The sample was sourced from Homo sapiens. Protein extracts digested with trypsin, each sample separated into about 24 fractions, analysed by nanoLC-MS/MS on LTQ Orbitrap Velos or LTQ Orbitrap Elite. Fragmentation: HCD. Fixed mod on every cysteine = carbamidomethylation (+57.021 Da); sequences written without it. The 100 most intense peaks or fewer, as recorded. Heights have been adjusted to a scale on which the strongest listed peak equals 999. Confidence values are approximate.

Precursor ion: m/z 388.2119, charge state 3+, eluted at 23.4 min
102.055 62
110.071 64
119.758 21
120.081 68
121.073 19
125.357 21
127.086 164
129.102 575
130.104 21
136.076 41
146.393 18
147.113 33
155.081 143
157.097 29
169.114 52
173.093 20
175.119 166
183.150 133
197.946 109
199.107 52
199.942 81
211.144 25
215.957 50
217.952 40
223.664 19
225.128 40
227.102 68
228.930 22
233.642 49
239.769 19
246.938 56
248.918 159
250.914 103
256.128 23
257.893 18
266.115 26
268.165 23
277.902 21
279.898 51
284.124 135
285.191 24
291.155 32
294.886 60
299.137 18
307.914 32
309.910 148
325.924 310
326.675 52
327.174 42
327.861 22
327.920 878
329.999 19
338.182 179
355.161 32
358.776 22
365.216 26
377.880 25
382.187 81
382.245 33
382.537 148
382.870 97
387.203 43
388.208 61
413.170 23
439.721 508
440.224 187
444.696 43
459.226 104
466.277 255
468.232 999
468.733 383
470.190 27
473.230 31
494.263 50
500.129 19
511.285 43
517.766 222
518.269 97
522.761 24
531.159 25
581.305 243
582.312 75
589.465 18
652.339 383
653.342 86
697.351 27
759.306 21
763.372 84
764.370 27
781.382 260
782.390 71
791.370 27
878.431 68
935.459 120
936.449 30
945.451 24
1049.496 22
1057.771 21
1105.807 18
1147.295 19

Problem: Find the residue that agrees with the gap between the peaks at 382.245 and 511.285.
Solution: A residue mass of 129.043, that of glutamate (E), matches the observed gap of 129.040.

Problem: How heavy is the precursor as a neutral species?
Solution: Evaluating 3 × (m/z − 1.00728) gives 1161.614 Da.

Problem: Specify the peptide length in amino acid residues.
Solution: Length: 10 residues.

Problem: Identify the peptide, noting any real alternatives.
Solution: KVGPEADKYR
Match probability: 99%

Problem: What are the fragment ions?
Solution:
102.055 → imm E
127.086 → int. GP-CO
129.102 → int. VG-CO
130.104 → int. VG-CO iso1
136.076 → imm Y
155.081 → int. GP
157.097 → int. VG
175.119 → y1
199.107 → int. PE-CO
211.144 → b2-NH3
225.128 → y3-NH3++
227.102 → int. PE
233.642 → y3++
266.115 → int. GPE-H2O
268.165 → b3-NH3
284.124 → int. GPE
285.191 → b3
291.155 → y4++
326.675 → y5++
327.174 → y5++ iso1
338.182 → y2
355.161 → int. GPEA
365.216 → b4-NH3
382.187 → y6-H2O++
382.245 → b4
382.537 → prec-NH3+++
382.870 → prec-NH3+++ iso1
413.170 → int. PEAD
439.721 → y7++
440.224 → y7++ iso1
459.226 → y8-H2O++
466.277 → y3
468.232 → y8++
468.733 → y8++ iso1
494.263 → b5-NH3
511.285 → b5
517.766 → y9++
518.269 → y9++ iso1
581.305 → y4
582.312 → y4 iso1
652.339 → y5
653.342 → y5 iso1
697.351 → b7
763.372 → y6-H2O
764.370 → y6-H2O iso1
781.382 → y6
782.390 → y6 iso1
878.431 → y7
935.459 → y8